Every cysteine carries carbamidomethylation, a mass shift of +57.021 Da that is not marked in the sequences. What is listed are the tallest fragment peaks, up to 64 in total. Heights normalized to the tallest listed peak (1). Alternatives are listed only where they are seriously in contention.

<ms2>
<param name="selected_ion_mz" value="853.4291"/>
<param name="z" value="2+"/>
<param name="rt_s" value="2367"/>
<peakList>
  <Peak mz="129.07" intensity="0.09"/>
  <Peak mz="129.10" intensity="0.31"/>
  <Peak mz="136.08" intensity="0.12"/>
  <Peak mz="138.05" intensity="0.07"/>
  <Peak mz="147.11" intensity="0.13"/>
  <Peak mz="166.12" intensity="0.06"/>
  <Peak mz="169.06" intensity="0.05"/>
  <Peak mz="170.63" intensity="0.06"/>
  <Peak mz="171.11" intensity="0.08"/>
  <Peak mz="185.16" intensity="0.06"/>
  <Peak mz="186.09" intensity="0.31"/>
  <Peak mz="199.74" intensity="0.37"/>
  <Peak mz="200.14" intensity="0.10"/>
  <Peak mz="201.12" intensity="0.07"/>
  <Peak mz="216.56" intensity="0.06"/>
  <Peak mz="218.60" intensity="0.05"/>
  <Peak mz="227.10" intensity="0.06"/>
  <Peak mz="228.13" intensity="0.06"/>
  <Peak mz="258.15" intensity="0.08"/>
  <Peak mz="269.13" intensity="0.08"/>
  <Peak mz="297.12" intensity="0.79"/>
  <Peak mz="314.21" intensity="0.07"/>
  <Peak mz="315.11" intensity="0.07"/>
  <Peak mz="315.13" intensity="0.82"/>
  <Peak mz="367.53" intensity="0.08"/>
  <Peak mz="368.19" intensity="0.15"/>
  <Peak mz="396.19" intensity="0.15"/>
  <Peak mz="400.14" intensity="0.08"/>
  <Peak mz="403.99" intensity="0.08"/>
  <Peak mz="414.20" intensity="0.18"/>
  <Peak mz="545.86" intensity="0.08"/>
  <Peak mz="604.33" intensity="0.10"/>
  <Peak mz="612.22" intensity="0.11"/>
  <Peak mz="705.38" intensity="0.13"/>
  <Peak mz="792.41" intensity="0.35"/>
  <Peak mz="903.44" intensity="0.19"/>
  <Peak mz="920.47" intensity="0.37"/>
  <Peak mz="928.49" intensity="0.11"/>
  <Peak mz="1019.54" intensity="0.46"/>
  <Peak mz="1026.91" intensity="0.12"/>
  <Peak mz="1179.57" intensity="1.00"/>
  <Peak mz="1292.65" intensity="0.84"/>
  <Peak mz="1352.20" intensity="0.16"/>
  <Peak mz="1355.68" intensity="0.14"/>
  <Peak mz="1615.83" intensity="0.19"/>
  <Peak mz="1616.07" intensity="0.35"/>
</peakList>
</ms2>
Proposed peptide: EGQVLCVQSTTNIEK
Match probability: 99%
PTMs: only the fixed ones
Elemental formula: C70H120N20O27S
Calculated monoisotopic mass: 1704.8352 Da
Error: +4.9 ppm
Share of listed intensity explained: 68%
Cleavages seen: 9 of 14
Precursor neutral mass: 1704.844 Da
Order not shown by the fragments: E1-Q3, T11-E14
Ion assignments:
129.10	y1-H2O
147.11	y1
169.06	b2-H2O
186.09	GQ internal
200.14	QV-CO internal
228.13	QV internal
258.15	y2-H2O
297.12	b3-H2O
315.13	b3
396.19	b4-H2O
414.20	b4
604.33	y5
705.38	y6
792.41	y7
903.44	y8-NH3
920.47	y8
1019.54	y9
1179.57	y10
1292.65	y11

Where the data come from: Sample source (organism): Schistosoma mansoni. Experimental condition: material: esophageal fragment; time: adult, 45 days after mouse infection. Cleavage enzyme: trypsin.